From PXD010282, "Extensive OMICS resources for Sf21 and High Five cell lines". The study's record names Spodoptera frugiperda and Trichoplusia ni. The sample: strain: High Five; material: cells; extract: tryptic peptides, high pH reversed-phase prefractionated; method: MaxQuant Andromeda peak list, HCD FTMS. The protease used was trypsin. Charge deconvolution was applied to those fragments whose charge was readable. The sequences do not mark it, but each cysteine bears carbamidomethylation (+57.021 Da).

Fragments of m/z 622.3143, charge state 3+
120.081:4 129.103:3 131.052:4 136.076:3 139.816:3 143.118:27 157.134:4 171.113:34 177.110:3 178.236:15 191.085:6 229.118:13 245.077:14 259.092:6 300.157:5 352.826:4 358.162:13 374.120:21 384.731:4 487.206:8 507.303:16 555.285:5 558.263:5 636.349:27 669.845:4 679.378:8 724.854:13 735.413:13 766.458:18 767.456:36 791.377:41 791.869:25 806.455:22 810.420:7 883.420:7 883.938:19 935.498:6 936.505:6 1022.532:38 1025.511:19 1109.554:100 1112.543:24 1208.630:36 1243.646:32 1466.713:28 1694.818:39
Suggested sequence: VALDEEVSSEAVEGFRK, 99%
Modified residues: none
Molecular formula: C80H129N21O30
Error: -0.2 ppm
Matched intensity: 69%
Cleavages seen: 12 of 16
Fragment annotation: y4 = 507.303, y5 = 636.349, y6 = 735.413, y7 = 806.455, y8 = 935.498, y9 = 1022.532, y10 = 1109.554, y10++ = 555.285, y11 = 1208.630, y13 = 1466.713, y14++ = 791.377, y15 = 1694.818, y16++ = 883.420, b2 = 171.113, y1-H2O = 129.103, y13-H2O++ = 724.854, a2 = 143.118, internal LD = 229.118, internal DE = 245.077, internal EE = 259.092, internal ALD = 300.157, internal LDE = 358.162, internal DEE = 374.120, internal LDEE = 487.206, imm. F = 120.081, y8 iso1 = 936.505